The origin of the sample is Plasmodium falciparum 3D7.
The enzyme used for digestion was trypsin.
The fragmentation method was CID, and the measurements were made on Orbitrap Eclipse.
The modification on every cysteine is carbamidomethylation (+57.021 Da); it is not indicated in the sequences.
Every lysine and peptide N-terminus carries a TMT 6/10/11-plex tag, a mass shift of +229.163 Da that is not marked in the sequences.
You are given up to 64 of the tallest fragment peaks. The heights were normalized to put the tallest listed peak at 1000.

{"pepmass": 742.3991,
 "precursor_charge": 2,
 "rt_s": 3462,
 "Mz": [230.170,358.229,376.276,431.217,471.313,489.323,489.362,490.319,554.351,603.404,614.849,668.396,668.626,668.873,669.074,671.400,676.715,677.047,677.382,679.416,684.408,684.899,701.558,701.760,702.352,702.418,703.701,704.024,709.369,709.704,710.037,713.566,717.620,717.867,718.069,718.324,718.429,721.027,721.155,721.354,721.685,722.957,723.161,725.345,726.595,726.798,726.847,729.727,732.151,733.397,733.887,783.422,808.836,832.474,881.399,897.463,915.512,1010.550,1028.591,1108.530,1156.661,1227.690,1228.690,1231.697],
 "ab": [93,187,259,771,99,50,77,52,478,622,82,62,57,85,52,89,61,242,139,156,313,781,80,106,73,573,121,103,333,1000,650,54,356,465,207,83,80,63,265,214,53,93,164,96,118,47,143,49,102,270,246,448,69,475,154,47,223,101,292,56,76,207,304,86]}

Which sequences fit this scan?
{"QLT[Phospho]NDNLK": 0.99}

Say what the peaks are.
whole tag 230.170, b(1)+ 358.229, y(1)+ 376.276, b(2)+ 471.313, y(2)+ 489.362, b(3)-H3PO4+ 554.351, y(3)+ 603.404, b(4)-H3PO4+ 668.396, y(4)+ 718.429, prec-H2O++ 733.397, prec-NH3++ 733.887, b(5)-H3PO4+ 783.422, y(5)+ 832.474, b(5)+ 881.399, b(6)-H3PO4+ 897.463, y(6)-H3PO4+ 915.512, b(7)-H3PO4+ 1010.550, y(7)-H3PO4+ 1028.591, b(7)+ 1108.530

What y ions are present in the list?
y1, y2, y3, y4 and y5.

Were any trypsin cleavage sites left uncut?
No missed cleavages.

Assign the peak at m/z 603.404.
The peak at m/z 603.404 is the ion y(3)+, which here means the last 3 residues (NLK), charge 1+.

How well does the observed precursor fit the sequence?
The calculated m/z comes out at 742.3997, for an error of -0.8 ppm.